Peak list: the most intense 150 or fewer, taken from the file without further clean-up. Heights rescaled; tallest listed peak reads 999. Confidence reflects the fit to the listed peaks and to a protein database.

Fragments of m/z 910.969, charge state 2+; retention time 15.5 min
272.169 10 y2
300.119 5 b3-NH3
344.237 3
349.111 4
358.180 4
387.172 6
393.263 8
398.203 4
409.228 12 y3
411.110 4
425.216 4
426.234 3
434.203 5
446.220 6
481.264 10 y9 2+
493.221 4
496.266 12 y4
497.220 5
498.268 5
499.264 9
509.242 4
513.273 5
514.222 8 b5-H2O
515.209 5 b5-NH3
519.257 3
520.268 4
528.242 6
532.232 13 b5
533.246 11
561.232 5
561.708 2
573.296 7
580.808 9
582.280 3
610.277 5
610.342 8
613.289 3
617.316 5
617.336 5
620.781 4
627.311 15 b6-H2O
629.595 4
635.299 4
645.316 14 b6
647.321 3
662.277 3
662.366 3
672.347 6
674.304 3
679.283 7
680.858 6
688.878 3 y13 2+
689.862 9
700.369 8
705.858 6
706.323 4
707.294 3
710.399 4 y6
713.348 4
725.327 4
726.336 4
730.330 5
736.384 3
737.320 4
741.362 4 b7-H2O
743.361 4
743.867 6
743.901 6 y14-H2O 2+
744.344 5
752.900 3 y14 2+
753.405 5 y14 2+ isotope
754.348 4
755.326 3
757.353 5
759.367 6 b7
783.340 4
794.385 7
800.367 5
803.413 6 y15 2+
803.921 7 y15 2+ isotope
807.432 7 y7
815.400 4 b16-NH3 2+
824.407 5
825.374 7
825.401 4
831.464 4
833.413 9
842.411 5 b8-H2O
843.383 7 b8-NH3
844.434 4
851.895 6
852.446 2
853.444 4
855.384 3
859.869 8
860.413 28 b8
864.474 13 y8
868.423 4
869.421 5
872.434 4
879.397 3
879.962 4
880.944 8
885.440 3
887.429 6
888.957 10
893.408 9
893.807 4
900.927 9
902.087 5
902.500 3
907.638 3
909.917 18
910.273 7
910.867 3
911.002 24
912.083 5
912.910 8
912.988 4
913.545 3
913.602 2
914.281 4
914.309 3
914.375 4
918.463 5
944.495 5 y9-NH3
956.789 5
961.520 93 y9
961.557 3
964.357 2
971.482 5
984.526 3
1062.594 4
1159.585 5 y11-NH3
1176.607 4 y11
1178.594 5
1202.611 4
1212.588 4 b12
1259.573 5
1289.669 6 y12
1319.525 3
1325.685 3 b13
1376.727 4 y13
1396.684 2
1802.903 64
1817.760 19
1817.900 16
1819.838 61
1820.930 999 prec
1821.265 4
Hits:
  SQTQSLNTPGPTLSHPR: 90%
Theoretical neutral mass: 1819.9177 Da | Matched intensity: 65% | Bonds covered: 14 of 16 | Protein match: Vinexin (Sorbs3, Q9R1Z8) | Residues: 641-657 | Protein's organism: Mus musculus | Residues whose order the peaks leave open: S1-Q2, P16-R17

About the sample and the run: The sample comes from Mus musculus. Conditions of this sample: material: bone marrow myeloma cells; treatment: immunoprecipitation with anti-YBX1 antibody; extract: YBX1 immunoprecipitate, in-gel trypsin digest. The protein sample was treated with trypsin for digestion. Note that the data were acquired on Q Exactive HF with CID fragmentation.